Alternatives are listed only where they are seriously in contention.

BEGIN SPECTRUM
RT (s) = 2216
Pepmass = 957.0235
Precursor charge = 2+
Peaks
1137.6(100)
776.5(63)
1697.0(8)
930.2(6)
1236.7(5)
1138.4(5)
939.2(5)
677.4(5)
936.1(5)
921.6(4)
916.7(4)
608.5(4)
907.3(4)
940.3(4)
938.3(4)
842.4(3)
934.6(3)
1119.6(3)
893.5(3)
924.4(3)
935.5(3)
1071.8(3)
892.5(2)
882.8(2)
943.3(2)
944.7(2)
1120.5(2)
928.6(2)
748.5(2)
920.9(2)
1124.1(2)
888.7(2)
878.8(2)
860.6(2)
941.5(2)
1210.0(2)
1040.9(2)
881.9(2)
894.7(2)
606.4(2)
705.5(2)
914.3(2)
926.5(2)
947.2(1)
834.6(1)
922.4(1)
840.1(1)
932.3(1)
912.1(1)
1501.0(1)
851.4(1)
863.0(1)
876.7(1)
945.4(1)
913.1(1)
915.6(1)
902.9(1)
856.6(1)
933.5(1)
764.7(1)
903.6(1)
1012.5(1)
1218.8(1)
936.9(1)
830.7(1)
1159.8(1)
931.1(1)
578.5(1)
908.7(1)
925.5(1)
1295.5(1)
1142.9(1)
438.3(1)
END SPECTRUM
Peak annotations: 677.4 b8, 748.5 a9, 776.5 b9, 842.4 y9, 1071.8 b12, 1119.6 y12-H2O, 1120.5 y12-H2O 13C, 1137.6 y12, 1138.4 y12 13C, 1236.7 y13, 1697.0 b19
Top hit: VAPAPAAVVPPTGPGM[+15.9949]APVPT
Confidence in the match: moderate, 80%
Other candidates: VAPAPAAVVPPTGP[+15.9949]GMAPVPT [very weak, 5%]
Positional isomers that this scan does not fully resolve.
Protein: Dihydrolipoyllysine-residue acetyltransferase component of pyruvate dehydrogenase complex, mitochondrial (DLAT, P10515)
Residues: 397-417
Species: Homo sapiens

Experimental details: Species sampled: Homo sapiens. Recorded for this sample: strain: HEK293T; material: cells; treatment: bait: MALAT1-targeting guide RNA; method: CARPID proximity labelling, LC-MS/MS. The protease used was trypsin. Fragment tolerance: 0.5 m/z.